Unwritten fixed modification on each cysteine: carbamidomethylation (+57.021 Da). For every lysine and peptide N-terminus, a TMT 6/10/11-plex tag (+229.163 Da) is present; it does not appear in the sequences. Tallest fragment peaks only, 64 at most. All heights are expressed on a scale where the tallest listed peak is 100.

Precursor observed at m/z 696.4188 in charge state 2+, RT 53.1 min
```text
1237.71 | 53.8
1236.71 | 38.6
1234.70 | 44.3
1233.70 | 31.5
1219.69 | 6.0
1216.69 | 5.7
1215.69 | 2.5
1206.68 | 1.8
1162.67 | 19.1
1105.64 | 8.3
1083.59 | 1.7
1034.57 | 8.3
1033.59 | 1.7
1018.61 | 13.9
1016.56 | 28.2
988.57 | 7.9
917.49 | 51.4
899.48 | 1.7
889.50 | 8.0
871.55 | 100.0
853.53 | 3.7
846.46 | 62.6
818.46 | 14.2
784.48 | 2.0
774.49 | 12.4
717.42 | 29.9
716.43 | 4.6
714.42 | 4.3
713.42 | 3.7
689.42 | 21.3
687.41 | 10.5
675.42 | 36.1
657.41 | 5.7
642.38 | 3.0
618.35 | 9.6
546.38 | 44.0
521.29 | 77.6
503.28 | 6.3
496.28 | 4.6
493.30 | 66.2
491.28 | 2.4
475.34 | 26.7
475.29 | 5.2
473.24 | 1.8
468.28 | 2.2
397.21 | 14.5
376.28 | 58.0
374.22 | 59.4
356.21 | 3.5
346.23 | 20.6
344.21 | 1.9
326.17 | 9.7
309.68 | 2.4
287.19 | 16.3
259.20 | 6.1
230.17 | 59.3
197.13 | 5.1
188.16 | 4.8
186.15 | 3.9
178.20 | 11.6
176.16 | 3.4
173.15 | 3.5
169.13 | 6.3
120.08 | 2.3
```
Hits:
  GSFPVEAVK	0.99
Molecular formula: C59[13C]8H108N12[15N]2O17; Error: +0.3 ppm; Share of listed intensity explained: 77%; Bonds covered: 8 of 8; Source protein: Pyruvate kinase PKLR (Pklr, P53657); Residues: 411-419; Organism: Mus musculus; Neutral mass: 1390.823 Da
Peak annotations: y1 (376.28), y2 (475.34), y3 (546.38), y4 (675.42), y5 (774.49), y6 (871.55), y7 (1018.61), y8 (1105.64), b1 (287.19), b2 (374.22), b3 (521.29), b4 (618.35), b5 (717.42), b6 (846.46), b7 (917.49), b8 (1016.56), y4-18 (657.41), y6-18 (853.53), b2-18 (356.21), b3-18 (503.28), b7-18 (899.48), a1 (259.20), a2 (346.23), a3 (493.30), a5 (689.42), a6 (818.46), a7 (889.50), a8 (988.57), p-18(2+) (687.41), int. PV-28 (169.13), int. PV (197.13), int. PVE (326.17), int. PVEA (397.21), int. FPVE (473.24), int. PVEAV (496.28), immonium F (120.08), cleaved tag (230.17)

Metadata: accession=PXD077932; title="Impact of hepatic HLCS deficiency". The sample is from Mus musculus. The protease here was trypsin. The measurements used Orbitrap Fusion Lumos as the mass spectrometer and HCD for fragmentation.